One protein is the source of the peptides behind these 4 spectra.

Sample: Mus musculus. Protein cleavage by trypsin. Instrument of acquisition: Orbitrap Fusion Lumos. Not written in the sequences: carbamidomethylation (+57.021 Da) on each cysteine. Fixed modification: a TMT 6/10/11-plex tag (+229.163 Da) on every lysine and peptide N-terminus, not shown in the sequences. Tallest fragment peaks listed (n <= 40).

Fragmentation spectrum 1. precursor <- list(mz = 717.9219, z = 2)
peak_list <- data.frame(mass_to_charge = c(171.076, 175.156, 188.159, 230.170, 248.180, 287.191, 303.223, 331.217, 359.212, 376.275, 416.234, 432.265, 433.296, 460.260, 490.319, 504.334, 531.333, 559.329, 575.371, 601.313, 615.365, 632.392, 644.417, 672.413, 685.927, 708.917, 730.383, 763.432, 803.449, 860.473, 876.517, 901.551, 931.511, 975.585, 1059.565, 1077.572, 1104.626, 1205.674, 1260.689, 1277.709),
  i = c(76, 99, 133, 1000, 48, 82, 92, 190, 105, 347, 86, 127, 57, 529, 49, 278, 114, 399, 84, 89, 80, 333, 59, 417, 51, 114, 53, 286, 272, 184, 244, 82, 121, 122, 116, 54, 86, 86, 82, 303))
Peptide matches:
  TEVLMGAQK (0.99)
Identified fragments: 230.170 [intact tag], 303.223 [a1], 331.217 [b1], 376.275 [y1], 432.265 [a2], 460.260 [b2], 504.334 [y2], 531.333 [a3], 559.329 [b3], 575.371 [y3], 615.365 [y4-17], 632.392 [y4], 644.417 [a4], 672.413 [b4], 708.917 [parent-18^2], 763.432 [y5], 803.449 [b5], 860.473 [b6], 876.517 [y6], 931.511 [b7], 975.585 [y7], 1059.565 [b8], 1104.626 [y8]

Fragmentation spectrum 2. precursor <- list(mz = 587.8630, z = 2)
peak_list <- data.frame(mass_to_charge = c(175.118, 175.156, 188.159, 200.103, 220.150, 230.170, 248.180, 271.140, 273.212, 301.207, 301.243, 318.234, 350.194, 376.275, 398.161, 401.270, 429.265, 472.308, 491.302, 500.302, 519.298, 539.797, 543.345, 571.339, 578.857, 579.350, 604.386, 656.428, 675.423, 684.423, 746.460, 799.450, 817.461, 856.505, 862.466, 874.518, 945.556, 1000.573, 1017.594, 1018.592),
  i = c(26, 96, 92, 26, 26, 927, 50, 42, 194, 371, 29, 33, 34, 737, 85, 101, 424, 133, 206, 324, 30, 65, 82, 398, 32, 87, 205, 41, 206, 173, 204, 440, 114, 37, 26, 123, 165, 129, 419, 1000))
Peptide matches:
  AQAALDK (0.99)
Identified fragments: 200.103 [int(QA)], 230.170 [intact tag], 271.140 [int(QAA)], 273.212 [a1], 301.207 [b1], 376.275 [y1], 401.270 [a2], 429.265 [b2], 472.308 [a3], 491.302 [y2], 500.302 [b3], 543.345 [a4], 571.339 [b4], 578.857 [parent-18^2], 579.350 [parent-17^2], 604.386 [y3], 656.428 [a5], 675.423 [y4], 684.423 [b5], 746.460 [y5], 799.450 [b6], 856.505 [y6-18], 874.518 [y6]

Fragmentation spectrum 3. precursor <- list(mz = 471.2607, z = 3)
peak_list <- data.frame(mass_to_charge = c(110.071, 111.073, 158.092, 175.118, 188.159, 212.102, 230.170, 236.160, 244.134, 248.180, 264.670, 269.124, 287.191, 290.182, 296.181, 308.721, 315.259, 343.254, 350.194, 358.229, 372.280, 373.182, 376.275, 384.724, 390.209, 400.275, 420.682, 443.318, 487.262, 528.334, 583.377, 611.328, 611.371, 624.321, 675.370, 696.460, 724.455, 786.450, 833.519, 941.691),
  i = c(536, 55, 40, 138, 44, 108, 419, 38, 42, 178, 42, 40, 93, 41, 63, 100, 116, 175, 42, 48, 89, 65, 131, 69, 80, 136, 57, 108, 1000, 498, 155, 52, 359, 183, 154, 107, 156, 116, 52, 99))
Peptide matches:
  IQGM[Oxidation]LHPNTR (0.98)
Identified fragments: 110.071 [imm H], 111.073 [imm H isotope], 158.092 [y1-17], 175.118 [y1], 212.102 [int(PN)], 230.170 [intact tag], 244.134 [y4^2], 315.259 [a1], 343.254 [b1], 373.182 [y3-17], 390.209 [y3], 443.318 [a2], 487.262 [y4], 528.334 [b3], 611.371 [b4-64], 624.321 [y5], 675.370 [b4], 724.455 [b5-64]

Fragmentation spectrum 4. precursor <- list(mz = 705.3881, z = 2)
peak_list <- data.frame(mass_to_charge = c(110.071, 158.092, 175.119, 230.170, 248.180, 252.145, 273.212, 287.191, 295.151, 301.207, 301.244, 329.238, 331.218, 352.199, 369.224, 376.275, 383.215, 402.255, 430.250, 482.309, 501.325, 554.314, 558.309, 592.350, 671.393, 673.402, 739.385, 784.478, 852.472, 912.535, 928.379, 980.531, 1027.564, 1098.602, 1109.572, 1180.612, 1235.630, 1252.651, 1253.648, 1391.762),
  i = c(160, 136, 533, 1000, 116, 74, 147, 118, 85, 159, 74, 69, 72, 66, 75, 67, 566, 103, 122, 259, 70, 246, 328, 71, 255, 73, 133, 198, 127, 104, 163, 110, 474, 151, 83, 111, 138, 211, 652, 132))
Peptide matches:
  AEQLLQDAHR (0.99)
Identified fragments: 110.071 [imm H], 158.092 [y1-17], 175.119 [y1], 230.170 [intact tag], 273.212 [a1], 295.151 [y2-17], 301.207 [b1], 383.215 [y3], 402.255 [a2], 430.250 [b2], 558.309 [b3], 671.393 [b4], 739.385 [y6], 784.478 [b5], 852.472 [y7], 912.535 [b6], 980.531 [y8], 1027.564 [b7], 1098.602 [b8], 1109.572 [y9]

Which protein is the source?
Laminin subunit beta-2 (Lamb2, Q61292).